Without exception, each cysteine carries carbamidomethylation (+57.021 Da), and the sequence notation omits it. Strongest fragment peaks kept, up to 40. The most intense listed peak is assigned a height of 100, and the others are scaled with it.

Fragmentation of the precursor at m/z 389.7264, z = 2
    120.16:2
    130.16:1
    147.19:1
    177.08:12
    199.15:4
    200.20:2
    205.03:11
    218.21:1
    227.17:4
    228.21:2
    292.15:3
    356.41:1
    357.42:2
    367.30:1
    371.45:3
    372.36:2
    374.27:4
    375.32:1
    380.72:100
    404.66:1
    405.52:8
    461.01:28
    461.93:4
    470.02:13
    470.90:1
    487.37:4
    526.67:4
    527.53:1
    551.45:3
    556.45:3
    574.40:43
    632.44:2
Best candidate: GFSLGVAK [0.99]
Calculated mass: 777.4385 Da; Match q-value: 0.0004; Protein's organism: Bacillus subtilis; Observed mass: 777.438 Da; Order not fixed by the main ion series: G1-F2, G5-V6
Interpreted peaks: 120.16 imm. F, 147.19 y1, 177.08 a2, 205.03 b2, 218.21 y2, 292.15 b3, 374.27 y4, 375.32 y4 13C, 380.72 precursor-H2O^2, 487.37 y5, 556.45 y6-H2O, 574.40 y6, 632.44 b7

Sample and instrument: Species: Bacillus subtilis subsp. subtilis str. 168. Conditions of this sample: strain: 168 trp+; material: cells; extract: trypsin digest; method: LTQ Orbitrap Elite, CID. Digestion enzyme: trypsin. Fragmentation: CID. Low-resolution MS/MS; allow 0.5 m/z on fragment masses.